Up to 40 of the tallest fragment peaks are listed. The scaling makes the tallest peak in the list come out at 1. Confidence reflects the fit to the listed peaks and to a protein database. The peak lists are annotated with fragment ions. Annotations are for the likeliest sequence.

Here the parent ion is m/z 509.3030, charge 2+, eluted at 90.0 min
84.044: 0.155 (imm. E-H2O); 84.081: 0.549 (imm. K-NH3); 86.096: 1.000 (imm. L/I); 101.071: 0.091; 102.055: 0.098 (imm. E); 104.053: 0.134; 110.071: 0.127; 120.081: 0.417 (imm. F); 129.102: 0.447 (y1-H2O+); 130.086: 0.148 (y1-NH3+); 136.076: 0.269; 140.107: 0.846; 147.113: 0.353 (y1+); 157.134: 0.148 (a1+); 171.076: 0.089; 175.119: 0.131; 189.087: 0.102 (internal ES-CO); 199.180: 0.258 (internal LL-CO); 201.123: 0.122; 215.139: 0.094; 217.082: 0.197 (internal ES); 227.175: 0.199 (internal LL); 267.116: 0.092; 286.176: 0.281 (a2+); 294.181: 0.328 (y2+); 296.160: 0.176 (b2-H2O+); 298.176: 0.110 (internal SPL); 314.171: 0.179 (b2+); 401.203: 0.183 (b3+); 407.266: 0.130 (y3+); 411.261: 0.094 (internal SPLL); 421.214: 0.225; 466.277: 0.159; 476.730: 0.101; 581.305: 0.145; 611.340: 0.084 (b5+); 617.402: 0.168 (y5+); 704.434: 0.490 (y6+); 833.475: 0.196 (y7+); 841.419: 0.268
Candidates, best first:
  K(+56.03)ESPLLFK | 65%
  (+56.03)-KESPLLFK | 20%
Localization is not certain.
From protein: Moesin (MSN, P26038)
Protein positions: 72-79

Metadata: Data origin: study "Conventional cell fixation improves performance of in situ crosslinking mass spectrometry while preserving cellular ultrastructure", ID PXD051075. The study covers Escherichia coli and Homo sapiens. Digestion enzyme: trypsin. Setup: Orbitrap Eclipse, HCD.